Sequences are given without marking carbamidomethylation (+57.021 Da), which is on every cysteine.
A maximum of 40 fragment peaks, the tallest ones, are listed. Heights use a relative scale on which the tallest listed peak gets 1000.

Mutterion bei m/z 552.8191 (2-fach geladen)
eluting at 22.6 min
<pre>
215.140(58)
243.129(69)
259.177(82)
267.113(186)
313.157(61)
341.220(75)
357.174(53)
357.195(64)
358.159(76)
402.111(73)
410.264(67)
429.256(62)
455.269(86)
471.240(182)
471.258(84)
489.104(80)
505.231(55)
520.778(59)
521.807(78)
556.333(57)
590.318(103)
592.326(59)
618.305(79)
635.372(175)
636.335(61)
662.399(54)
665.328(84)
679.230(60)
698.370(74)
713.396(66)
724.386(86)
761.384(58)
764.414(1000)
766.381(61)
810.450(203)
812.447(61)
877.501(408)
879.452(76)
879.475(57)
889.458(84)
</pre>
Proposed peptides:
* GGIIELDFIK (0.90)
Mods: none
Mass error: +0.9 ppm
Share of listed intensity explained: 41%
Bond coverage: 4 of 9
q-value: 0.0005
Source protein: Protein transport protein SEC1 (SEC1, P30619)
Protein positions: 442-451
Neutral mass: 1103.624 Da
Order taken from the database: G1-I3, L6-D7, F8-K10
Peak assignments: 341.220 b4, 358.159 internal ELD, 505.231 internal ELDF, 635.372 y5, 698.370 b7, 764.414 y6, 877.501 y7

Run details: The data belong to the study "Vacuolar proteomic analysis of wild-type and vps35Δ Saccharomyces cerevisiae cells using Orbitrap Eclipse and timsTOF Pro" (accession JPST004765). Taxon: Saccharomyces cerevisiae. Recorded for this sample: strain: BY4741; material: isolated vacuoles; genotype: wild type; time: stationary phase. Cleaved with trypsin.